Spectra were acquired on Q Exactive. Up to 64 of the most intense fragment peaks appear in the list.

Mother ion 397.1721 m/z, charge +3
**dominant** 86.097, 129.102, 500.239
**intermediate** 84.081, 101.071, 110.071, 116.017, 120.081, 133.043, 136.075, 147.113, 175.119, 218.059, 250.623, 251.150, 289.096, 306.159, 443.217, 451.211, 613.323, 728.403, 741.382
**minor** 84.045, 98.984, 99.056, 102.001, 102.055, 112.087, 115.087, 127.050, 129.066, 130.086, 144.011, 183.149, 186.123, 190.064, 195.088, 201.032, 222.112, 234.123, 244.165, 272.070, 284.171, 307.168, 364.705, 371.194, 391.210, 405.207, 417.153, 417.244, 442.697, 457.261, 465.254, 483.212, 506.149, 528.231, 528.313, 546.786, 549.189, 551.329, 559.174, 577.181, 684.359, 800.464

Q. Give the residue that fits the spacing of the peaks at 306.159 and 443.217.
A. The two peaks differ by 137.058; this matches histidine (H), residue mass 137.059.

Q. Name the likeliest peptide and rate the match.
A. C[Carbamidomethyl]GAC[Carbamidomethyl]GAIGHMR [near certain, 99%]

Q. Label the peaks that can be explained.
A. immonium L/I at 86.10 | internal GA-CO at 101.07 | immonium H at 110.07 | immonium R-NH3 at 112.09 | internal GA at 129.07 | a1 at 133.04 | y1 at 175.12 | a2 at 190.06 | internal GH at 195.09 | b2 at 218.06 | y3^2 at 222.11 | y4^2 at 250.62 | b3 at 289.10 | y2 at 306.16 | y5^2 at 307.17 | y7^2 at 371.19 | y8-NH3^2 at 442.70 | y3 at 443.22 | y8^2 at 451.21 | y4-NH3 at 483.21 | y4 at 500.24 | b5 at 506.15 | a6 at 549.19 | b6-H2O at 559.17 | b6 at 577.18 | y5 at 613.32 | y6 at 684.36 | y7 at 741.38